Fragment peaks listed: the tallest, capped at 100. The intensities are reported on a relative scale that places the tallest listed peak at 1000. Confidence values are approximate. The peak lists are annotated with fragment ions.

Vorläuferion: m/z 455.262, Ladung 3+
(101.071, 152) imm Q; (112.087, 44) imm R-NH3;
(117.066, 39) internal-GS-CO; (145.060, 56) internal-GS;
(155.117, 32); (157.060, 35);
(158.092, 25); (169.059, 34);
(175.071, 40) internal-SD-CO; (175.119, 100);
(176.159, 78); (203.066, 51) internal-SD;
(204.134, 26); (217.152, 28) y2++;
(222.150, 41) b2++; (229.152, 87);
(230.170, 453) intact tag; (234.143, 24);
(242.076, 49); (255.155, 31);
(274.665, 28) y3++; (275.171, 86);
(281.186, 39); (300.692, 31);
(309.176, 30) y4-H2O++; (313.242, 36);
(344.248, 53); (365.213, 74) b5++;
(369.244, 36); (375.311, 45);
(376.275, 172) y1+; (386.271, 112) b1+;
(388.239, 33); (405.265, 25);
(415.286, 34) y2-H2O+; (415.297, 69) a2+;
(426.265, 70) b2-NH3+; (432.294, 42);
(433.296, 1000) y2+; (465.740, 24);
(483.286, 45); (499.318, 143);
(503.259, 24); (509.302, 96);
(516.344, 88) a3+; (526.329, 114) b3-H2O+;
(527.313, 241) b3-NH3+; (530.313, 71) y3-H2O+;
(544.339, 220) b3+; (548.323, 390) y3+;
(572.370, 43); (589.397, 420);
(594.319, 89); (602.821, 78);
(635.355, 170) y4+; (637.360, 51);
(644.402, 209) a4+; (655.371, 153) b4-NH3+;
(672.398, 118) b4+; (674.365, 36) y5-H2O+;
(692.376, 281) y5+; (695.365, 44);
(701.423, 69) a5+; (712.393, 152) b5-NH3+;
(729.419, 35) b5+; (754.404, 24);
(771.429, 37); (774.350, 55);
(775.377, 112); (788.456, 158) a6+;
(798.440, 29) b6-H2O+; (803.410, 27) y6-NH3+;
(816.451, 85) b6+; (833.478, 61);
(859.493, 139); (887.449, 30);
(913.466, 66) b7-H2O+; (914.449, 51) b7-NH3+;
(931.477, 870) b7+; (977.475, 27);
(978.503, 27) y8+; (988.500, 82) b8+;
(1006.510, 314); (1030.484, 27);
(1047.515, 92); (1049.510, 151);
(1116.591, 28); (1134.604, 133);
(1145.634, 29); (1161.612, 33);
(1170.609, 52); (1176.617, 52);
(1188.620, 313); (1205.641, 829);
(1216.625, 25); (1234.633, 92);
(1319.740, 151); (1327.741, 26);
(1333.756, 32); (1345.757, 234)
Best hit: (tmt)-RGTQGSDGK(tmt) (0.99)
Modified residues: a TMT 6/10/11-plex tag on the N-terminus and a TMT 6/10/11-plex tag on K9 | Theoretical neutral mass: 1362.7621 Da | Share of listed intensity explained: 55% | Cleavages seen: 8 of 8 | Taxon: Nematostella vectensis | Observed mass: 1362.764 Da | Order not fixed by the main ion series: none

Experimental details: Biological source: Nematostella vectensis. The enzyme used for digestion was trypsin. For these measurements the instrument was Q Exactive.